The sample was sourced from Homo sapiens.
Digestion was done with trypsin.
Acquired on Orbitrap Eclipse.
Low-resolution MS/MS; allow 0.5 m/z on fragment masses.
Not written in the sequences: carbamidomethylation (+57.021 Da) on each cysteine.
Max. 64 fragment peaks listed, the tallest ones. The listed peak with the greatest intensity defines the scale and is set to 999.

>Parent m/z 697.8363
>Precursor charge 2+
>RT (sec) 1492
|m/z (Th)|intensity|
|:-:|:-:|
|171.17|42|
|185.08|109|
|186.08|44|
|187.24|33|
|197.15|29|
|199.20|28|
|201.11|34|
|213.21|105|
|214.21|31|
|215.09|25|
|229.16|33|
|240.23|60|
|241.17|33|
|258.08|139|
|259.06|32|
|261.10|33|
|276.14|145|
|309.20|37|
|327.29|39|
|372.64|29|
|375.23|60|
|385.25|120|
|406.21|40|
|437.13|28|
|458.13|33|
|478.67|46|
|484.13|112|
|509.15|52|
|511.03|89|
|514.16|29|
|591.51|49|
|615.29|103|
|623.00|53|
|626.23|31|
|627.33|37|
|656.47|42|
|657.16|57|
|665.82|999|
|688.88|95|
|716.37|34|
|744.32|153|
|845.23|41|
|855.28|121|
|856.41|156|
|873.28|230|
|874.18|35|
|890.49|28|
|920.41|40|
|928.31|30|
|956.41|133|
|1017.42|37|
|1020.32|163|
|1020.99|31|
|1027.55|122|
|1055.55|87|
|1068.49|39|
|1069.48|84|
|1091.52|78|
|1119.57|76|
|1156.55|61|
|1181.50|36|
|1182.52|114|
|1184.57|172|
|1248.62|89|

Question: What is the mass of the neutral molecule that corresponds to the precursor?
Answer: Result 1393.658 Da; calc: (m/z − 1.00728) × 2.

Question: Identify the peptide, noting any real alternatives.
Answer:
* RLDVMEEM(+15.99)VEK, 99%

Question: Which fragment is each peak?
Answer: 276.14 is y2, 375.23 is y3, 385.25 is b3, 484.13 is b4, 615.29 is b5, 744.32 is b6, 873.28 is b7, 1020.32 is b8, 511.03 is b8 2+, 1119.57 is b9, 1248.62 is b10, 258.08 is y2-H2O, 855.28 is b7-H2O, 856.41 is b7-NH3, 716.37 is a6, 1091.52 is a9, 688.88 is parent-H2O 2+, 874.18 is b7 13C

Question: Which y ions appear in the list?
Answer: y2 and y3.